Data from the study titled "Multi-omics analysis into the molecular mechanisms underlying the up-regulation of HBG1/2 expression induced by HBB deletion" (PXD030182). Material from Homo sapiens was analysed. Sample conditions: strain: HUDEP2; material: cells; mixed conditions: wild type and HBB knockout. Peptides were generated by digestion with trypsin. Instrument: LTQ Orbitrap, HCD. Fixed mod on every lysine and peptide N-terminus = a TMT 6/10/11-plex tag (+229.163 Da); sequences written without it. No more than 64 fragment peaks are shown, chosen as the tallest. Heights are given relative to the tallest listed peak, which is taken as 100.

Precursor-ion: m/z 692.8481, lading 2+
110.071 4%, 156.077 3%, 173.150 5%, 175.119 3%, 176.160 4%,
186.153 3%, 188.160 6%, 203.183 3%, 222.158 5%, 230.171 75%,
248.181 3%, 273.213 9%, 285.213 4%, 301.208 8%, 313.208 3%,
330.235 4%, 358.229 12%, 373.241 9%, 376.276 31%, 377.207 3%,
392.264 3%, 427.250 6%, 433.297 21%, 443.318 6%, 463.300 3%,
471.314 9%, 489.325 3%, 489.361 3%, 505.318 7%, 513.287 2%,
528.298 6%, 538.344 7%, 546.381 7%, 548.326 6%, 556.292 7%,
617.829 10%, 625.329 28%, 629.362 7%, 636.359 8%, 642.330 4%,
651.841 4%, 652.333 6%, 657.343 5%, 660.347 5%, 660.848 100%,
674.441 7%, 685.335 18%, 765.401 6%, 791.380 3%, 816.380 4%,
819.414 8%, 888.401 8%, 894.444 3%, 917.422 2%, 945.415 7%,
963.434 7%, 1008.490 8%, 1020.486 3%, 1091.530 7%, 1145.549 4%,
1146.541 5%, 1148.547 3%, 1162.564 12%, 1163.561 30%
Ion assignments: [(376.28, "y1"), (505.32, "y2"), (636.36, "y3"), (765.40, "y4"), (894.44, "y5"), (1008.49, "y6"), (377.21, "b1"), (427.25, "b2-64"), (556.29, "b3-64"), (685.34, "b4-64"), (816.38, "b5-64"), (945.42, "b6-64"), (660.85, "prec-64^2"), (230.17, "cleaved tag")]
Best hit: M(ox)NEEMEK
How sure: 0.90
Lower-ranked matches: nothing close
Chemical formula: C51[13C]8H99N11[15N]2O20S2 | Calculated mass: 1383.6780 Da | Explained intensity: 46% | Backbone bonds with an ion: 6 of 6 | Protein's organism: Homo sapiens | Order not fixed by the main ion series: none